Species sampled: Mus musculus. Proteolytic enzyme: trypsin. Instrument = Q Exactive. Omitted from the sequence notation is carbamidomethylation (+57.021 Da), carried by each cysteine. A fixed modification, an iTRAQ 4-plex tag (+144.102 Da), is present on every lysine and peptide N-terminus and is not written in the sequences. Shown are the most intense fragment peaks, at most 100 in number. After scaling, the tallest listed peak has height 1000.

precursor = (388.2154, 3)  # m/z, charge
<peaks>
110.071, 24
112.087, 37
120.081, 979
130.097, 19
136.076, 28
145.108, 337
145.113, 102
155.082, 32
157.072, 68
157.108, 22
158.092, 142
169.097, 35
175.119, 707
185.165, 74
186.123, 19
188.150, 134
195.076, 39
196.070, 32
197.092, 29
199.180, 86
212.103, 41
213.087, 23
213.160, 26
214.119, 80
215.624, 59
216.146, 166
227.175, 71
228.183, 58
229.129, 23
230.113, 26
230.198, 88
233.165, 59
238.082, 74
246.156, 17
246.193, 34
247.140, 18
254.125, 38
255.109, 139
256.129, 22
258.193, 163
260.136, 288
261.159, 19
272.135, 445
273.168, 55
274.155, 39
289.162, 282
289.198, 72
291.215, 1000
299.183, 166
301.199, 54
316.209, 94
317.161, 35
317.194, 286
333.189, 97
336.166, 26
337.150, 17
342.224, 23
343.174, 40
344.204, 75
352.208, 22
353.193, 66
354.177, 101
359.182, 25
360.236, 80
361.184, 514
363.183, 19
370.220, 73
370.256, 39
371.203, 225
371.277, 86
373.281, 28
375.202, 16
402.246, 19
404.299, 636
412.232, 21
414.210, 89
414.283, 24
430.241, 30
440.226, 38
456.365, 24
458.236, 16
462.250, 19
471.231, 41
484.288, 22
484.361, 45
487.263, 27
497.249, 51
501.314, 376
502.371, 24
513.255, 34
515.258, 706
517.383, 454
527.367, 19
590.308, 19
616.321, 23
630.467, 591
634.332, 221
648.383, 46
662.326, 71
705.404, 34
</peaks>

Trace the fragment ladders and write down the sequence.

The precursor sits at m/z 388.2154 with charge 3+, so the neutral mass is 1161.624 Da.

Here is the y series, read from the C-terminus and starting from water plus a proton (19.018):
y1 175.119: +156.101 = R
y2 289.162: +114.043 = N
y4 501.314: +212.152 = a gap (could be L/I + V, in either order)
y5 648.383: +147.069 = F
y6 705.404: +57.021 = G
Between the last y ion and the whole peptide (MH+): 457.23 = unidentified residues

Series: b; read from: N-terminus; start: a proton (1.007):
b1 260.136: +259.129 = D with the terminal +144.10
b2 361.184: +101.048 = T
b3 458.236: +97.052 = P
b4 515.258: +57.022 = G
b5 662.326: +147.068 = F

Together the steps give DTPGF[212.152 Da]NR, with each open stretch written as its mass.

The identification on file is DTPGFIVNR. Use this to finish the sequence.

- IV: calculated 212.152, observed 212.152
Its calculated mass is 1161.626 Da, and the precursor gives 1161.624.

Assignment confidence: 0.99
What each peak is: 112.09 imm. R-NH3, 120.08 imm. F, 145.11 intact tag, 155.08 int(PG), 157.11 y1-H2O, 158.09 y1-NH3, 175.12 y1, 185.17 int(IV-CO), 186.12 int(VN-CO), 213.16 int(IV), 214.12 int(VN), 233.17 int(FI-CO), 256.13 int(TPG), 260.14 b1, 261.16 int(FI), 272.14 y2-NH3, 289.16 y2, 333.19 a2, 343.17 b2-H2O, 361.18 b2, 370.22 y3-H2O, 371.20 y3-NH3, 430.24 a3, 440.23 b3-H2O, 458.24 b3, 484.29 y4-NH3, 487.26 a4, 497.25 b4-H2O, 501.31 y4, 515.26 b4, 634.33 a5, 648.38 y5, 662.33 b5, 705.40 y6